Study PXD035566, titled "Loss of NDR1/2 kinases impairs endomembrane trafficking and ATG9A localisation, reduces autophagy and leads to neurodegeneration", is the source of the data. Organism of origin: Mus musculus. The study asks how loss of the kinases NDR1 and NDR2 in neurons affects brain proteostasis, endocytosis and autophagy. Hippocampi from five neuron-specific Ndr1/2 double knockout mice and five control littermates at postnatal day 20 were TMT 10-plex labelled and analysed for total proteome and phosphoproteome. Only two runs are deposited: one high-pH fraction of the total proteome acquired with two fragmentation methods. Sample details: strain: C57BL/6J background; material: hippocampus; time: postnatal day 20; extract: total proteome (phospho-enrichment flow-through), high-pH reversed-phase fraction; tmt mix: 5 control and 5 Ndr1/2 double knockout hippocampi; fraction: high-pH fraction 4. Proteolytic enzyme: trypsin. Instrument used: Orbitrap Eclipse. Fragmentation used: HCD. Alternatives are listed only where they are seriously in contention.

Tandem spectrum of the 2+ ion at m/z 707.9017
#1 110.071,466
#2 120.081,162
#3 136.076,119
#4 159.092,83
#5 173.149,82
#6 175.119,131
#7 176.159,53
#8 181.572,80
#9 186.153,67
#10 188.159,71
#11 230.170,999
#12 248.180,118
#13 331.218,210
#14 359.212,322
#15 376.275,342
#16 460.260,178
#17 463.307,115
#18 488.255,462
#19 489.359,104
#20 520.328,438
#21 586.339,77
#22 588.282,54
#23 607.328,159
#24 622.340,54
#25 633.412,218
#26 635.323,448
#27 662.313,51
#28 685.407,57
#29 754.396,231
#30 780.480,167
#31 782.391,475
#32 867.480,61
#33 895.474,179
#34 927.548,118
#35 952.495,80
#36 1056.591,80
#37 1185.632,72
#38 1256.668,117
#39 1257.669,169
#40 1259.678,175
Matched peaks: {"y1+ +K[TMT6plex]": 376.275, "y2+ +S": 463.307, "y3+ +G": 520.328, "y4+ +I": 633.412, "y5+ +F": 780.480, "y6+ +F": 927.548, "y7+ +E": 1056.591, "b1+ +[TMT6plex]-E": 359.212, "b2+ +E": 488.255, "b3+ +F": 635.323, "b4+ +F": 782.391, "b5+ +I": 895.474, "b6+ +G": 952.495, "a1+": 331.218, "a2+": 460.260, "a3+": 607.328, "a4+": 754.396, "a5+": 867.480, "Imm-F": 120.081, "tag ion": 230.170}
Leading candidate: [TMT6plex]-EEFFIGSK[TMT6plex] (secure)
Modifications: a TMT 6/10/11-plex tag on the N-terminus and a TMT 6/10/11-plex tag on K8 | Monoisotopic mass: 1413.7910 Da | Mass error: -1.5 ppm | Share of listed intensity explained: 71% | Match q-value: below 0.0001 | Source protein: Ceruloplasmin (Cp, Q61147) | Precursor neutral mass: 1413.789 Da